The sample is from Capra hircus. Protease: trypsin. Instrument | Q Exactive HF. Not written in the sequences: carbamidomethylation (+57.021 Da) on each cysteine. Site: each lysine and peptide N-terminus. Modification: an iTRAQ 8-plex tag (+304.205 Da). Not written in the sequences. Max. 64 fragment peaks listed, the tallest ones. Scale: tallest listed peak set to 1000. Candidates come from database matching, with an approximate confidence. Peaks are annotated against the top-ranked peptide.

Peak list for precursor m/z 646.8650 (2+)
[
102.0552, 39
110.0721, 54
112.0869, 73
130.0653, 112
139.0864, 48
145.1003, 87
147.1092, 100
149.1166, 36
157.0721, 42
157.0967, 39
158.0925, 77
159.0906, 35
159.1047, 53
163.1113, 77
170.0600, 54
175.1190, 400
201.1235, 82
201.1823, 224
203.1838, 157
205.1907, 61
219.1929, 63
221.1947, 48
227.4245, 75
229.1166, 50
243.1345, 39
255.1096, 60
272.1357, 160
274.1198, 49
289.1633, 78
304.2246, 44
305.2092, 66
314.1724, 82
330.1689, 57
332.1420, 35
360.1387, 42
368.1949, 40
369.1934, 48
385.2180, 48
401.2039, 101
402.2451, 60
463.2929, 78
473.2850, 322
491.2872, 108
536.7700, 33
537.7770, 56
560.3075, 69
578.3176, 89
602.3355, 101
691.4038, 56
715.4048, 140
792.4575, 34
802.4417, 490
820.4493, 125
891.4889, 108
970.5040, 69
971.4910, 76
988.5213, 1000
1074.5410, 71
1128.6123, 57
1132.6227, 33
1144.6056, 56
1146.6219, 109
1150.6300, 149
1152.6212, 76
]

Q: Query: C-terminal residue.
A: It is arginine (R).

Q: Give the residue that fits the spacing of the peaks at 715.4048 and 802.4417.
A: The match is serine (S): gap 87.0369, residue mass 87.0320.

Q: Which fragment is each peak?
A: 102.0552 immonium E; 112.0869 immonium R-NH3; 158.0925 y1-NH3; 159.0906 immonium W; 175.1190 y1; 272.1357 y2-NH3; 289.1633 y2; 314.1724 int(LEA); 385.2180 y3-NH3; 401.2039 int(SLEA); 402.2451 y3; 463.2929 a1; 473.2850 y4; 491.2872 b1; 560.3075 b2-H2O; 578.3176 b2; 602.3355 y5; 691.4038 b3; 715.4048 y6; 792.4575 a4; 802.4417 y7; 820.4493 b4; 891.4889 b5

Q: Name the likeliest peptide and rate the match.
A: {"WSLEALNR": "99%"}

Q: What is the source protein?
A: Rab-like protein 3 (RABL3, A0A8C2NIN1), residues 109 to 116.

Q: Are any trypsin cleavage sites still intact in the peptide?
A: None.

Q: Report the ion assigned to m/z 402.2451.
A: Identity of m/z 402.2451: y3 - the last 3 residues (LNR), charge 1+.